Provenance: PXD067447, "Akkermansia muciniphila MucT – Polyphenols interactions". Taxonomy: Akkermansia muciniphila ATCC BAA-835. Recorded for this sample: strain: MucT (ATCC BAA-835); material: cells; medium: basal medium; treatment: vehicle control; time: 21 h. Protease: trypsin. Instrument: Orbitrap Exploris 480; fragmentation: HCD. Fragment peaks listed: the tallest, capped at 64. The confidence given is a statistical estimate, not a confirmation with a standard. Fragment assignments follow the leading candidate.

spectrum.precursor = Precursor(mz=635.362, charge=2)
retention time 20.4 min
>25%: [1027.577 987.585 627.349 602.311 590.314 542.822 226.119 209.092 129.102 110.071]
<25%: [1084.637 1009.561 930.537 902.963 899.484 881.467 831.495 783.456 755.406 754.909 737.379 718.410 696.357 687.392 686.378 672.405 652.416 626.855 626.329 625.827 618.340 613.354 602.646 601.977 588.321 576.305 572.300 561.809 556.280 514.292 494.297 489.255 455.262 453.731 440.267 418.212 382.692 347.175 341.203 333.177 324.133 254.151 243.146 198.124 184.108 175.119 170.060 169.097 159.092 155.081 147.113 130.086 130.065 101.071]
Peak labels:
ion	m/z
imm. H	110.071
y1-H2O	129.102
y1-NH3	130.086
y1	147.113
b2-NH3	226.119
b2	243.146
y4	440.267
int(PFML)	489.255
y9 2+	514.292
int(PFMLV)	588.321
y6	652.416
int(PFMLVV)	687.392
y7	783.456
y9	1027.577
Call: NKPFMLVVGHK
Confidence: 99%
Other possibilities: nothing close
Elemental formula: C59H96N16O13S
Theoretical neutral mass: 1268.7063 Da
Bond coverage: 5 of 10
Source protein: Sulfatase (Amuc_1033, B2UQX4)
Residues the ladder does not order: N1-K2, P3-F4, L6-V7, V8-H10
Likely co-fragmented peptide: WPGVIKPGTTSK, 2+, precursor 635.86. Ions: y6 590.314, y7 718.410, y8 831.495, y10 987.585, y11 1084.637